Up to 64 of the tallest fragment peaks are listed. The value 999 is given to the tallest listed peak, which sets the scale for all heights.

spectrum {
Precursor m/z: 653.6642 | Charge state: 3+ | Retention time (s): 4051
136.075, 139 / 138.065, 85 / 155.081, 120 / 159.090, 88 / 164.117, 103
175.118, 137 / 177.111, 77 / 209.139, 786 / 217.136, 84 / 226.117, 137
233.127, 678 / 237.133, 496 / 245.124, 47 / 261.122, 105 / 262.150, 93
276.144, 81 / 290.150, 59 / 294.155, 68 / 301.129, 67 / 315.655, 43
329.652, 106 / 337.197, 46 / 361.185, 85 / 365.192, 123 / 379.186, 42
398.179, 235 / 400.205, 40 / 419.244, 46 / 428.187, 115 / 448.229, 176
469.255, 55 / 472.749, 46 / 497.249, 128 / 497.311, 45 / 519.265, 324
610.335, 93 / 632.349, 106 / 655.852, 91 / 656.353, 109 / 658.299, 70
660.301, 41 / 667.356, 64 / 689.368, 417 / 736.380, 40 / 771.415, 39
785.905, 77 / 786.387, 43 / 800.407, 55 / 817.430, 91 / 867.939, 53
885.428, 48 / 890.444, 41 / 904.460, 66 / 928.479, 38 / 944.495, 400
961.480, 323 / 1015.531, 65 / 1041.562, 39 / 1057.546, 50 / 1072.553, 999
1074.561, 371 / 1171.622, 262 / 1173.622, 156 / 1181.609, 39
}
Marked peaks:
ion	m/z
y_1+ +R	175.118
y_2+ +S	262.150
y_3+ +W	448.229
y_4+ +A	519.265
y_5+ +L	632.349
y_6+ +G	689.368
y_7+ +Q	817.430
y_8+ +S	904.460
y_9+ +G	961.480
y_10+ +L	1074.561
y_11+ +V	1173.622
y_12++ +H	655.852
y_14++ +PY	785.905
b_3+ +AGP	226.117
b_8+	885.428
y_2-NH3+	245.124
y_7-NH3+	800.407
y_10-NH3+	1057.546
internal-PYH	398.179
internal-PYHV	497.249
internal-PYHVL	610.335
internal-PYPYH	658.299
internal-PYHVLG	667.356
Y immonium	136.075
W immonium	159.090
y_12++ iso1	656.353
Proposed peptides:
* AGPYPYHVLGSQGLAWSR (99%)
Theoretical neutral mass: 1957.9799 Da
Precursor mass error: -4.6 ppm
Share of listed intensity explained: 39%
Protein: Novel STAND NTPase 5 domain-containing protein (NITMOv2_0746, A0A0K2G995)
Location: 765-782
Neutral mass: 1957.971 Da

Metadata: Sample source (organism): Nitrospira moscoviensis. Recorded for this sample: run type: fraction series; strain: M-1; genome: NZ_CP011801.1; material: cells; medium: NOB mineral salts medium with nitrite; setting: membrane bioreactor, steady state; extract: soluble protein fraction, high pH reversed-phase fractionated; fraction: high pH fraction 7. Peptides were generated by digestion with trypsin. Spectra were acquired on Q Exactive.